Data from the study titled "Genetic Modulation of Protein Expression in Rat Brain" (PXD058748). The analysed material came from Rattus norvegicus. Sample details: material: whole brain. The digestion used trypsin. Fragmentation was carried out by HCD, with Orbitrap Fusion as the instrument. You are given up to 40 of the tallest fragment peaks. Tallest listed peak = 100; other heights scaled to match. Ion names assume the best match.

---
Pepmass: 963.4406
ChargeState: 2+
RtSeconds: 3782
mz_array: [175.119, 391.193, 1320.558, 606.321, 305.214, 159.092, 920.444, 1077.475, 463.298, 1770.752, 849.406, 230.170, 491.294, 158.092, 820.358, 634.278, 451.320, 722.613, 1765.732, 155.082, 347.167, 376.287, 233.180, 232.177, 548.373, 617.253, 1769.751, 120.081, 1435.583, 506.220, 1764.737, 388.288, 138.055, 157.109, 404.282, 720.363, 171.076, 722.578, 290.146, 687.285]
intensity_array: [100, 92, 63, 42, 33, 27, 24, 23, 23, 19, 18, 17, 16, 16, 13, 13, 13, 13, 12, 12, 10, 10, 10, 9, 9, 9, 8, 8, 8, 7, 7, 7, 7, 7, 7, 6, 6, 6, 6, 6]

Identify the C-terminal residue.
R (arginine).

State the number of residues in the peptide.
Number of residues: 14.

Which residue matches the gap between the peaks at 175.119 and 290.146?
A difference of 115.027 is observed; it matches aspartate (D), residue mass 115.027.

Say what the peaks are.
175.119 (y1 +R); 290.146 (y2 +D); 391.193 (y3 +T); 506.220 (y4 +D); 634.278 (y6 +GA); 820.358 (y7 +W); 1077.475 (y9 +AW); 1320.558 (y12 +GGE); 1435.583 (y13 +D); 491.294 (b1 +(+304.21)-W); 606.321 (b2 +D); 720.363 (b4 +GG); 849.406 (b5 +E); 920.444 (b6 +A); 157.109 (y1-H2O); 158.092 (y1-NH3); 617.253 (y6-NH3); 463.298 (a1); 159.092 (W immonium); 305.214 (cleaved tag)

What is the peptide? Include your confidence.
#1 (+304.21)-WDGGEAWWGADTDR 0.99

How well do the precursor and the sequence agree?
The error is +0.1 ppm relative to the theoretical m/z of 963.4405.

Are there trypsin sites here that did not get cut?
The peptide contains none.